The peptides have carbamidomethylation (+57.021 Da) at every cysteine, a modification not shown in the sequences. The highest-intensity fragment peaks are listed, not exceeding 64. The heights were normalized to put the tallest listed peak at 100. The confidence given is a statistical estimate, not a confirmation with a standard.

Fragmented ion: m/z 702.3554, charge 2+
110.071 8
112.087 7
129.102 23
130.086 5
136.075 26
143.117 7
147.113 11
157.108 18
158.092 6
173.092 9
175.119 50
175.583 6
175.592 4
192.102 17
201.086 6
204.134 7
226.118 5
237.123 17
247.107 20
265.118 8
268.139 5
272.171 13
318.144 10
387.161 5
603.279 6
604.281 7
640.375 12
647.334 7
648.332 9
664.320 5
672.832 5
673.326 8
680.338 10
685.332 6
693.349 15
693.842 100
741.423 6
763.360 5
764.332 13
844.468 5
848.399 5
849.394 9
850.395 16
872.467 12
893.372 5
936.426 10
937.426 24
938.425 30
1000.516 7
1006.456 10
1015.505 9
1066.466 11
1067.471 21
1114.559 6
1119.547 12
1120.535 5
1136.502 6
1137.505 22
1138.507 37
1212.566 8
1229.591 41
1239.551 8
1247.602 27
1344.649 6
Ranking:
  RQILETMQNDR - high
Molecular formula: C56H98N20O20S | Monoisotopic mass: 1402.6987 Da | Protein's organism: Homo sapiens | Neutral mass: 1402.696 Da
Marked peaks:
110.071 8 none
112.087 7 imm. R-NH3
129.102 23 none
130.086 5 none
136.075 26 none
143.117 7 none
147.113 11 none
157.108 18 y1-H2O
158.092 6 y1-NH3
173.092 9 none
175.119 50 y1
175.583 6 none
175.592 4 none
192.102 17 none
201.086 6 none
204.134 7 none
226.118 5 none
237.123 17 none
247.107 20 none
265.118 8 none
268.139 5 b2-NH3
272.171 13 none
318.144 10 none
387.161 5 y3-NH3
603.279 6 none
604.281 7 none
640.375 12 b5
647.334 7 none
648.332 9 none
664.320 5 none
672.832 5 none
673.326 8 none
680.338 10 none
685.332 6 none
693.349 15 prec-H2O^2
693.842 100 prec-NH3^2
741.423 6 b6
763.360 5 none
764.332 13 y6
844.468 5 a7
848.399 5 none
849.394 9 none
850.395 16 none
872.467 12 b7
893.372 5 y7
936.426 10 none
937.426 24 none
938.425 30 none
1000.516 7 b8
1006.456 10 y8
1015.505 9 none
1066.466 11 none
1067.471 21 none
1114.559 6 b9
1119.547 12 y9
1120.535 5 none
1136.502 6 none
1137.505 22 none
1138.507 37 none
1212.566 8 b10-NH3
1229.591 41 b10
1239.551 8 none
1247.602 27 y10
1344.649 6 none

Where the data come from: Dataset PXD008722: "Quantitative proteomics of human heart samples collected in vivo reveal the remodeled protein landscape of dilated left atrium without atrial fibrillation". The sample comes from Homo sapiens. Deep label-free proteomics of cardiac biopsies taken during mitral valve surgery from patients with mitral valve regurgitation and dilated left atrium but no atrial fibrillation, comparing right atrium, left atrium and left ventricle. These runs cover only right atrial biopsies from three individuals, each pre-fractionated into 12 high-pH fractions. Sample conditions: material: right atrium biopsy; clinical group: mitral valve regurgitation; fraction: 3. Digestion: trypsin. Acquisition details: instrument Q Exactive, fragmentation HCD.